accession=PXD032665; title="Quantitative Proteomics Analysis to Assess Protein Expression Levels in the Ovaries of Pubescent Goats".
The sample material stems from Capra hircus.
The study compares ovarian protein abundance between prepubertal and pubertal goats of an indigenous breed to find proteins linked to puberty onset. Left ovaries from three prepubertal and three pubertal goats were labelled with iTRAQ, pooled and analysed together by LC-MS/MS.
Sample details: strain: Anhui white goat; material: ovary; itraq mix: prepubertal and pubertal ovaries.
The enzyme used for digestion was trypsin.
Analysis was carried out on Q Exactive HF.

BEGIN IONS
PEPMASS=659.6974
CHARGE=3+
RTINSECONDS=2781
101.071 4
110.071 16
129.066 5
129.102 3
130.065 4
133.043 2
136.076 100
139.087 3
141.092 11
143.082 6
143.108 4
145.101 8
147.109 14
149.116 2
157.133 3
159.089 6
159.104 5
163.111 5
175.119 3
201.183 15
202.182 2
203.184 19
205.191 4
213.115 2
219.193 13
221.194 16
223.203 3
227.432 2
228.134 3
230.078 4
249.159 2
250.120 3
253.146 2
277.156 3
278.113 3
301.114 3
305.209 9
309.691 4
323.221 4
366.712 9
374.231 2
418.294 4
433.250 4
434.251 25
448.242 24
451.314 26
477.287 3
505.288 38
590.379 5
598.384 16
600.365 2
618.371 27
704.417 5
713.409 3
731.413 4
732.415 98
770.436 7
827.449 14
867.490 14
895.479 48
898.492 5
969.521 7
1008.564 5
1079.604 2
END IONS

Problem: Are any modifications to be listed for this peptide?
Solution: Yes. What should be reported: an iTRAQ 8-plex tag on the N-terminus and an iTRAQ 8-plex tag on K13.

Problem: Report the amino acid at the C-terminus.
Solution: Lysine (K)

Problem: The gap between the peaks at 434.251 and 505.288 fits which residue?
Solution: The interval measures 71.037 and matches alanine (A), residue mass 71.037.

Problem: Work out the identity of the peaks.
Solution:
| m/z | ion |
|---|---|
| 451.314 | y1+ +K(+304.21) |
| 598.384 | y2+ +F |
| 713.409 | y3+ +D |
| 770.436 | y4+ +G |
| 827.449 | y5+ +G |
| 898.492 | y6+ +A |
| 969.521 | y7+ +A |
| 434.251 | b1+ +(+304.21)-E |
| 505.288 | b2+ +A |
| 618.371 | b3+ +I |
| 732.415 | b4+ +N |
| 895.479 | b5+ +Y |
| 1008.564 | b6+ +L |
| 1079.604 | b7+ +A |
| 600.365 | b3-H2O+ |
| 477.287 | a2+ |
| 590.379 | a3+ |
| 704.417 | a4+ |
| 101.071 | internal AG-CO |
| 129.066 | internal AG |
| 143.082 | internal AA |
| 228.134 | internal IN |
| 230.078 | internal GGD |
| 278.113 | internal NY |
| 301.114 | internal AGGD |
| 136.076 | imm. Y |
| 305.209 | tag ion |

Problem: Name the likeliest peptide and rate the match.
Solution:
1) (+304.21)-EAINYLAAGGDFK(+304.21) (almost certain)

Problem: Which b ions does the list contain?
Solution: b1, b2, b3, b4, b5, b6 and b7.